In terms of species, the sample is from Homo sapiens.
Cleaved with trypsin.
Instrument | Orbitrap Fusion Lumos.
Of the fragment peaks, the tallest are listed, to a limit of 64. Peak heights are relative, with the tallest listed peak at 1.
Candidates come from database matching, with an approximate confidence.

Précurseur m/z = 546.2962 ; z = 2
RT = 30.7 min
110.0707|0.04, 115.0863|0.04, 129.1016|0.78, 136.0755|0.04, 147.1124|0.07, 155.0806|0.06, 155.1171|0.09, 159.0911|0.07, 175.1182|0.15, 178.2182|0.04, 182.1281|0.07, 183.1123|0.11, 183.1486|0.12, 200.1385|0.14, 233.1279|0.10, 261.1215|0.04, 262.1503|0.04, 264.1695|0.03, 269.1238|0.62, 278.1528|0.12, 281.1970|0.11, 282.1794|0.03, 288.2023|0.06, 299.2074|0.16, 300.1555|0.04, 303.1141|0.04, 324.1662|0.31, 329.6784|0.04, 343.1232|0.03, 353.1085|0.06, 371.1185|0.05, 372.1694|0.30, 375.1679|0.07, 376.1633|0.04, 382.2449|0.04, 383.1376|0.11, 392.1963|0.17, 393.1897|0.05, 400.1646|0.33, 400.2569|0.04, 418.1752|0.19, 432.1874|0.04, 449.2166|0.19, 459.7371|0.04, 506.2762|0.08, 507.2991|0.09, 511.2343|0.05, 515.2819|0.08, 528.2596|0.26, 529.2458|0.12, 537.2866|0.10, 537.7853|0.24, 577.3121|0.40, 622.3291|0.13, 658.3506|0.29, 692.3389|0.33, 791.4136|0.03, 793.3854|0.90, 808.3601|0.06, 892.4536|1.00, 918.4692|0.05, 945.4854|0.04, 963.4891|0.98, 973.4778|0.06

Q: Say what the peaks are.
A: y1 = 175.1182; y2 = 262.1503; y3 = 393.1897; y4 = 506.2762; y5 = 577.3121; y6 = 692.3389; y7 = 793.3854; y8 = 892.4536; y9 = 963.4891; b2 = 200.1385; b3 = 299.2074; b4 = 400.2569; b5 = 515.2819; y3-NH3 = 376.1633; y9-H2O = 945.4854; b2-H2O = 182.1281; b2-NH3 = 183.1123; b3-H2O = 281.1970; b3-NH3 = 282.1794; b4-H2O = 382.2449; precursor-H2O²⁺ = 537.2866; precursor-NH3²⁺ = 537.7853; DAI internal = 300.1555

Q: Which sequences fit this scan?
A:
  KAVTDAIMSR [99%]

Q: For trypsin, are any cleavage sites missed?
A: n = 1; after K1.

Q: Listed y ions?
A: y1, y2, y3, y4, y5, y6, y7, y8 and y9.

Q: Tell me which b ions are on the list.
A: b2, b3, b4 and b5.

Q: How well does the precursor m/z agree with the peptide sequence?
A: From the calculated m/z, 546.2975, an error of -2.4 ppm follows.